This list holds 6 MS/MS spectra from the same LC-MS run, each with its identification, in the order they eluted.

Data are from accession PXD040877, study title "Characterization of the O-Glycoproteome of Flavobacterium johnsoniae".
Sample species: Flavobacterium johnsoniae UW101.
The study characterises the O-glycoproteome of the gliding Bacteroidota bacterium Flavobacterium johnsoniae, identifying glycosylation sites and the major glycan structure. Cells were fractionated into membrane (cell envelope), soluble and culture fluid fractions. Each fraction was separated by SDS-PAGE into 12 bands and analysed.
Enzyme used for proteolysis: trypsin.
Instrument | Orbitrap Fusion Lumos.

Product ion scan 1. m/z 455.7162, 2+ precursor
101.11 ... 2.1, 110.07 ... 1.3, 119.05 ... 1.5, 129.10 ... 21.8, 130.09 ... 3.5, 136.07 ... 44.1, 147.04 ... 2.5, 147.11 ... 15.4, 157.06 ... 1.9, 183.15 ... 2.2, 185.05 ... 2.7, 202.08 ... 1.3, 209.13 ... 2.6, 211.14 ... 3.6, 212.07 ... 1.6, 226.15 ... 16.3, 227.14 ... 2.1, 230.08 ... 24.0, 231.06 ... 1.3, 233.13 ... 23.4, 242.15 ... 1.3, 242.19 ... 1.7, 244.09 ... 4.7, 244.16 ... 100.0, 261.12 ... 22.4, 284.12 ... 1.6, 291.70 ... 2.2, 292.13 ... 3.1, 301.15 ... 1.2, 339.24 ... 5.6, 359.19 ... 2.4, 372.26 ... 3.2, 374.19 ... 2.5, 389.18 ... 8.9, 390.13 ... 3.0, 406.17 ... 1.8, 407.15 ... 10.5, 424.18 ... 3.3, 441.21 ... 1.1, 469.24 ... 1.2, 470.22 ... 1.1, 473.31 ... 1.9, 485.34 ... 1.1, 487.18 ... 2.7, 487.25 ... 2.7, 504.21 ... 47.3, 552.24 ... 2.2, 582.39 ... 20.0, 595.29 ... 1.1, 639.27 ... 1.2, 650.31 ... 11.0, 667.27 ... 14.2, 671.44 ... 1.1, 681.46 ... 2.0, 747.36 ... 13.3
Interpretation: YPYQDPK
Confidence: 99%
Modifications: none
Order not fixed by the main ion series: none
Fragment ions: y2 at 244.16; internal PYQD at 504.21; imm Y at 136.07; a2 at 233.13; b2 at 261.12; y1-H2O at 129.10; y2-H2O at 226.15; y1 at 147.11; b5 at 667.27; y6 at 747.36; y5 at 650.31; internal YQD at 407.15; internal PYQ at 389.18; internal QD at 244.09; y1-NH3 at 130.09; b3 at 424.18; internal YQ at 292.13; y4 at 487.25; y6^2+ at 374.19; y3 at 359.19; b4 at 552.24; imm K at 101.11; y2-NH3 at 227.14; b3-H2O at 406.17; a5 at 639.27; y4-H2O at 469.24; y4-NH3 at 470.22
Another precursor seems to contribute: DNVPLKPK (2+), giving b2 at 230.08; y3 at 372.26; y4 at 485.34; y5 at 582.39; y6 at 681.46

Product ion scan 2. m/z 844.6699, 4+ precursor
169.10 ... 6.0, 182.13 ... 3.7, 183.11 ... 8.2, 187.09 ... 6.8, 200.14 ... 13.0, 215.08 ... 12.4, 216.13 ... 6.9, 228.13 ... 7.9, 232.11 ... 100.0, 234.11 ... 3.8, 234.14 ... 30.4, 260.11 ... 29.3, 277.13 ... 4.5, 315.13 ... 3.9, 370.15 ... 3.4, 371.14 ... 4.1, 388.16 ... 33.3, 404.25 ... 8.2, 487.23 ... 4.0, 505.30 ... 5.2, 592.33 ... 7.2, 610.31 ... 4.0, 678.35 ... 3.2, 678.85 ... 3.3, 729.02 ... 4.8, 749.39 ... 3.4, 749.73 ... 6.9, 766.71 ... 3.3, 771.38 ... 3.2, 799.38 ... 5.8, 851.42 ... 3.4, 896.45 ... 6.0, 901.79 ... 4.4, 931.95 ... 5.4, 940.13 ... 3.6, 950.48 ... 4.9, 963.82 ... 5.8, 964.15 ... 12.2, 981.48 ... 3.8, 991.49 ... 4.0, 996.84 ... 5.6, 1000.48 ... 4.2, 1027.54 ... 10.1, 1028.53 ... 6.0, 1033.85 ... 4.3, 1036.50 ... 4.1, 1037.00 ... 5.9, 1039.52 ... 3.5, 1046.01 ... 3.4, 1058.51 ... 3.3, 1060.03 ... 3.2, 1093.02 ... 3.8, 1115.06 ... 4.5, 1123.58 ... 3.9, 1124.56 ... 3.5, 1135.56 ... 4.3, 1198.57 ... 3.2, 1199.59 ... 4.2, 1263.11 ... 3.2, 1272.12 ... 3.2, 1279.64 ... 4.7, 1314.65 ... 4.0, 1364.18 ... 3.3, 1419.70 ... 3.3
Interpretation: C[+57.0215]VQVADQLTDNRVHGVLDRGDHANISTGISK
Confidence: 90%
Modifications: carbamidomethylation on C1
Order not fixed by the main ion series: C1-V2, Q7-D10, N11-D18, G20-D21, H22-I25, G28-I29, S30-K31
Fragment ions: a2 at 232.11; b3 at 388.16; y2 at 234.14; b2 at 260.11; internal VQ-CO at 200.14; y27^3+ 13C at 964.15; y10 at 1027.54; y4 at 404.25; internal VQ at 228.13; y6 at 592.33; y2-H2O at 216.13; y21^3+ 13C at 749.73; y27^3+ at 963.82; y28^3+ at 996.84; y5 at 505.30; y24-NH3^2+ at 1279.64; y21-NH3^2+ at 1115.06; y25^3+ at 901.79; y12 at 1199.59; b3-NH3 at 371.14; b4 at 487.23; b27^3+ at 991.49; y21^2+ at 1123.58; internal ADQ at 315.13; y26^3+ at 940.13; y29^3+ at 1039.52; y11-H2O at 1124.56; b3-H2O at 370.15; y21^3+ at 749.39; y13^2+ 13C at 678.85; y13^2+ at 678.35

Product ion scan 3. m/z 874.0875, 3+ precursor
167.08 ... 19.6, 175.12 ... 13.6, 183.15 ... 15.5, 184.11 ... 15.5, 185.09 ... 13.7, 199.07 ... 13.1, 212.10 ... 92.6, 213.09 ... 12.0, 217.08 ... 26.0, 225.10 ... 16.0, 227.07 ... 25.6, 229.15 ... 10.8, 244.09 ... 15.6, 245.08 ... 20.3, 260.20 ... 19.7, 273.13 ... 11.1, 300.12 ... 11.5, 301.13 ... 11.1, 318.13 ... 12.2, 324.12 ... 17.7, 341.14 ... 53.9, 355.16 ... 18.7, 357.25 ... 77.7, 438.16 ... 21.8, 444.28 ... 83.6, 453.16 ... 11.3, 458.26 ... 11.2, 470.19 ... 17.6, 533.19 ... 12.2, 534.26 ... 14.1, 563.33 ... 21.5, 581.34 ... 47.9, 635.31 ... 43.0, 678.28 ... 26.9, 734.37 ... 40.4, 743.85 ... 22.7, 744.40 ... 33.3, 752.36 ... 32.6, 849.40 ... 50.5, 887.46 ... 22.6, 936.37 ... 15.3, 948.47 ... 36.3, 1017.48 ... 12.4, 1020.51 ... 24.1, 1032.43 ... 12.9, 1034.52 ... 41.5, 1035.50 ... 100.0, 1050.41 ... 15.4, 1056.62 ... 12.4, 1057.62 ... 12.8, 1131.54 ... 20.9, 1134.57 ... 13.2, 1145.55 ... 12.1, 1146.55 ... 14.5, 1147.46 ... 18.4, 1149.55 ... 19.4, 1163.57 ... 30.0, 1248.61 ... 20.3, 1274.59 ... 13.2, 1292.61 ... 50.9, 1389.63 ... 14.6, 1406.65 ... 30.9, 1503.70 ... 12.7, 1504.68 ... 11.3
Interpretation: IDKTEINNTDEVNVSVDVTNSGTR
Confidence: 90%
Modifications: none
Order not fixed by the main ion series: I1-T4, I6-V12, N20-T23
Fragment ions: y10 at 1035.50; y8 at 849.40; y6 at 635.31; y7 at 734.37; y9 at 948.47; b13^2+ at 743.85; y12 at 1248.61; y5 at 534.26; y1 at 175.12; y11 at 1134.57; y19^2+ at 1017.48; b4 at 458.26

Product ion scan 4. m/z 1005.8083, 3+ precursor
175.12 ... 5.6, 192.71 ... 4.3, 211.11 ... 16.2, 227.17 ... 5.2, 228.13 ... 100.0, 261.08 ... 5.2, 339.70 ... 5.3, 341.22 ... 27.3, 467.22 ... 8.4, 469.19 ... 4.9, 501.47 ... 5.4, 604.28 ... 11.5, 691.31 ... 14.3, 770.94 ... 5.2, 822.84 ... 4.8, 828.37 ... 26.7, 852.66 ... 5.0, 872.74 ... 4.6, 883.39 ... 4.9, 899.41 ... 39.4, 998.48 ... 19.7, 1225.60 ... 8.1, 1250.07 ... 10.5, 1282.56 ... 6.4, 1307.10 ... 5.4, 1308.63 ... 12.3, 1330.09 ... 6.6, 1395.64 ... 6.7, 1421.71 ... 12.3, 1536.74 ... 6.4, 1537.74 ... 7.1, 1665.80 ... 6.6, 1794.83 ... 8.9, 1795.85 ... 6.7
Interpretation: VQIISC[+57.0215]TGANLEEDIM[+15.9949]NLVAHSHYER
Confidence: 90%
Modifications: carbamidomethylation on C6 and oxidation on M16
Order not fixed by the main ion series: V1-Q2, I4-M16, N17-L18, Y24-E25
Fragment ions: b2 at 228.13; y7 at 899.41; b3 at 341.22; y6 at 828.37; y8 at 998.48; b2-NH3 at 211.11; y5 at 691.31; y12-CH4SO at 1421.71; y11-CH4SO at 1308.63; y4 at 604.28; y15-CH4SO at 1794.83; y3 at 467.22; y10 at 1225.60; y13-CH4SO 13C at 1537.74; y13-CH4SO at 1536.74; y1 at 175.12; internal II at 227.17

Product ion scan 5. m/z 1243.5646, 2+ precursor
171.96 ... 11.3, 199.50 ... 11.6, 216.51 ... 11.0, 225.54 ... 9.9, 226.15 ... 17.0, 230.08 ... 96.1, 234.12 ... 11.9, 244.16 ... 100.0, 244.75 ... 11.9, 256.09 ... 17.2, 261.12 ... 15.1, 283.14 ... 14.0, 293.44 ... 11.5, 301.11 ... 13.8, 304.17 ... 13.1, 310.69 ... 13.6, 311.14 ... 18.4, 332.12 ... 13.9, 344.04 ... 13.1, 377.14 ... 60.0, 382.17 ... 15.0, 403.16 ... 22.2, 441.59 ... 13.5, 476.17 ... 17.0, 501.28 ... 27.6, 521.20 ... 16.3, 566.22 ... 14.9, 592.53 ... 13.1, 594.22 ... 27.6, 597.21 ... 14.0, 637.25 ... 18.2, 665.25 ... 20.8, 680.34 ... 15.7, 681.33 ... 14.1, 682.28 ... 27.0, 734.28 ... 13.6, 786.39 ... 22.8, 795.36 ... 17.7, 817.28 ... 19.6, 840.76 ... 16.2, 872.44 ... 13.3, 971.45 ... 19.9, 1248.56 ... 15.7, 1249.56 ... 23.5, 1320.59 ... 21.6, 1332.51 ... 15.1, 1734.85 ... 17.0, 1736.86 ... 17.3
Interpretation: DNFYAALNSAVFSDGSFC[+57.0215]YIPK
Confidence: 90%
Modifications: carbamidomethylation on C18
Order not fixed by the main ion series: D1-N2, Y4-A6, N8-V11, F12-D14, G15-F17, C18-I20, P21-K22
Fragment ions: y2 at 244.16; b2 at 230.08; b3 at 377.14; b5-NH3 at 594.22; b6 at 682.28; y11 at 1320.59; b6-NH3 at 665.25; y8 at 971.45; internal FY at 311.14; b7 at 795.36; y2-H2O at 226.15; y5 at 680.34; internal FYA at 382.17; internal FY-CO at 283.14

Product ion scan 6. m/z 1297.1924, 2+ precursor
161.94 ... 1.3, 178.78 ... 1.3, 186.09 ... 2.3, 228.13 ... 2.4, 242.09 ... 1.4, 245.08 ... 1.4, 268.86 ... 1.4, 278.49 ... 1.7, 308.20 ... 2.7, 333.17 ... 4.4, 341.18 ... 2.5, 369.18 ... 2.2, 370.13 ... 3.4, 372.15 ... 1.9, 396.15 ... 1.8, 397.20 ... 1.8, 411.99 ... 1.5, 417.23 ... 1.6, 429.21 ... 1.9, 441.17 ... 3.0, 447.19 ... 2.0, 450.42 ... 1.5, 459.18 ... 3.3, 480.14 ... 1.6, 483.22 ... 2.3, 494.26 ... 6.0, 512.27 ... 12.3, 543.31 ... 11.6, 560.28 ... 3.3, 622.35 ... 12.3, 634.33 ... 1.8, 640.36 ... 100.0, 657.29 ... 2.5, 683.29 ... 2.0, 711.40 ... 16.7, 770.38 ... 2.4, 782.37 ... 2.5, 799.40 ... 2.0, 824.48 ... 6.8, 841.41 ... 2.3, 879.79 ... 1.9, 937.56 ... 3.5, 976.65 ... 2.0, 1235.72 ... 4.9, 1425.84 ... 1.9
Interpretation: ADANSIQVFANNLGQLLLAPPLGEK
Confidence: 90%
Modifications: none
Order not fixed by the main ion series: A1-N4, I6-V8, F9-L13, G14-L16, P21-L22, G23-K25
Fragment ions: y6 at 640.36; y7 at 711.40; y6-H2O at 622.35; y5 at 543.31; y8 at 824.48; internal PPLGE at 494.26; y12 at 1235.72; y3 at 333.17; y9 at 937.56; b5 at 459.18; b5-H2O at 441.17; internal PPL at 308.20; b8-NH3 at 782.37; internal QV at 228.13; internal AN at 186.09; b8 at 799.40; b7-NH3 at 683.29; b4 at 372.15; internal PLGE at 397.20